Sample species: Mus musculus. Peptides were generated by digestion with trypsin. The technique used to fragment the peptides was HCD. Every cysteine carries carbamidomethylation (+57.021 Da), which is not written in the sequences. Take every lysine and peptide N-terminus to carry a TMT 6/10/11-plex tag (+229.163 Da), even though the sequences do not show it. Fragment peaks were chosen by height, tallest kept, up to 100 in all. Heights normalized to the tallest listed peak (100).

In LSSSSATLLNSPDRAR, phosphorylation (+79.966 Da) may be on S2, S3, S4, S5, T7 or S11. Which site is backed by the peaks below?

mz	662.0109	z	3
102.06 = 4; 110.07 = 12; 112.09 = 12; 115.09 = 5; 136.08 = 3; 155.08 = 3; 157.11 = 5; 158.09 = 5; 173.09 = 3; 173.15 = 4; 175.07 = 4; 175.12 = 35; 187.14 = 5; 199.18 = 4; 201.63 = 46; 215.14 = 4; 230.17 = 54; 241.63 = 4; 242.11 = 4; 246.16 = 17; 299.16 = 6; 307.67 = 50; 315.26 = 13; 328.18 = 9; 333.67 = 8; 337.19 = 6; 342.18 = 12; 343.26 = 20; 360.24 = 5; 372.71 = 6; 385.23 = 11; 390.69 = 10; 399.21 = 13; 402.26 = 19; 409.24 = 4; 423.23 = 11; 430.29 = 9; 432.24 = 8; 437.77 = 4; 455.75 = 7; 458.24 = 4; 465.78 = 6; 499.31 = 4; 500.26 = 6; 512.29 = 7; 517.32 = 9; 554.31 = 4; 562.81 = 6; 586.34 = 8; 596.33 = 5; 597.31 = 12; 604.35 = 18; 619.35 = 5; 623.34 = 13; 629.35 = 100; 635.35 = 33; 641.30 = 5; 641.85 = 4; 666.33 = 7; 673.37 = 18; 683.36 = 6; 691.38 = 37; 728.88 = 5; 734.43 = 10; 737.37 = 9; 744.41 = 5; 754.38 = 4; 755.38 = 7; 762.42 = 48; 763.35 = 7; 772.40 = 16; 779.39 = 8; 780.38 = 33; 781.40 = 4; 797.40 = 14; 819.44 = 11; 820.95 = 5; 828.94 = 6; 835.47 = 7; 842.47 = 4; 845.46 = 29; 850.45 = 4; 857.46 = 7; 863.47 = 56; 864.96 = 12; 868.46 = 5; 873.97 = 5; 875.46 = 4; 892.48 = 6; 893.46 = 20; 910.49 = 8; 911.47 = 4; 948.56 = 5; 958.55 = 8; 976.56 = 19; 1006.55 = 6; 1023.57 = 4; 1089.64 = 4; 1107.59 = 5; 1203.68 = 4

S11 carries the modification: LSSSSATLLNS(ph)PDRAR. What is seen for b7 at 863.47, b8 at 976.56 and b9 at 1089.64 fits S11 and does not fit T7. Agreement with b5 at 691.38, b6 at 762.42 and b7 at 863.47 is found for S11 but not for S5. Localization to S11 is in line with b5 at 691.38, b6 at 762.42 and b7 at 863.47; localization to S4 is not.

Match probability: 99%
Marked peaks: 112.09 is immonium R-NH3; 155.08 is AT-H2O internal; 157.11 is y1-H2O; 158.09 is y1-NH3; 173.09 is AT internal; 175.07 is SS internal; 175.12 is y1; 187.14 is TL-CO internal; 201.63 is y3²⁺; 215.14 is TL internal; 230.17 is intact tag; 246.16 is y2; 299.16 is y5-NH3²⁺; 307.67 is y5²⁺; 315.26 is a1; 342.18 is y6-H3PO4²⁺; 343.26 is b1; 385.23 is y3-NH3; 399.21 is y7-H3PO4²⁺; 402.26 is y3; 430.29 is b2; 455.75 is y8-H3PO4²⁺; 499.31 is b3-H2O; 500.26 is y4-NH3; 512.29 is y9-H3PO4²⁺; 517.32 is b3; 562.81 is y10-H3PO4²⁺; 586.34 is b4-H2O; 596.33 is y5-H2O; 597.31 is y5-NH3; 604.35 is b4; 629.35 is precursor-H3PO4³⁺; 641.85 is y12-H3PO4²⁺; 673.37 is b5-H2O; 683.36 is y6-H3PO4; 691.38 is b5; 728.88 is y14-H3PO4²⁺; 734.43 is a6; 744.41 is b6-H2O; 762.42 is b6; 772.40 is y15-H3PO4²⁺; 797.40 is y7-H3PO4; 820.95 is b14-H3PO4²⁺; 835.47 is a7; 845.46 is b7-H2O; 863.47 is b7; 910.49 is y8-H3PO4; 948.56 is a8; 958.55 is b8-H2O; 976.56 is b8; 1023.57 is y9-H3PO4; 1089.64 is b9; 1203.68 is b10